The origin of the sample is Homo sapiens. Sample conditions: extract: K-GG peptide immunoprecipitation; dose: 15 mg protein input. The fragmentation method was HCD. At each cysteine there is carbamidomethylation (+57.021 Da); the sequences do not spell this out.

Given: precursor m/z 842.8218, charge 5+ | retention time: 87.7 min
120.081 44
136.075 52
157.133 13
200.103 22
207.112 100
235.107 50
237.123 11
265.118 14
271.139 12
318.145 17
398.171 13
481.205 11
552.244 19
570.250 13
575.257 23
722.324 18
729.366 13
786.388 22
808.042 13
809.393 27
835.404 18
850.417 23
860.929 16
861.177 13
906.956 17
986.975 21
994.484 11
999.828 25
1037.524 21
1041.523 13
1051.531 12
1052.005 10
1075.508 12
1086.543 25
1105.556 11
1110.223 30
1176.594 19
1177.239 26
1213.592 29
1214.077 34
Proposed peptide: SFYTAIAQAFLSNEKLPNLECIQNAN(deam)KGTHTSLMQRL
Confidence: toss-up, 40%
Could also be: SFYTAIAQAFLSNEKLPNLECIQNANKGTHTSLMQ(deam)RL, long shot, 20%; SFYTAIAQAFLSNEKLPNLECIQN(deam)ANKGTHTSLMQRL, long shot, 20%
Same sequence; the site is what is uncertain.
Protein match: E3 ubiquitin-protein ligase UBR5 (UBR5, O95071)
Position in protein: 2294-2330
Labelled peaks, assuming the first:
ion	m/z
y13^2	729.366
y14^2	786.388
y15^2	850.417
y16^2	906.956
y17^2	986.975
y21^2	1213.592
y21^3	809.393
y26^3	999.828
y27^3	1037.524
y28^3	1086.543
y29^3	1110.223
y31^3	1176.594
b2	235.107
b3	398.171
b5	570.250
b4-H2O	481.205
b5-H2O	552.244
a2	207.112
int AQ	200.103
int YT-CO	237.123
int YT	265.118
int AQA	271.139
immonium F	120.081
immonium Y	136.075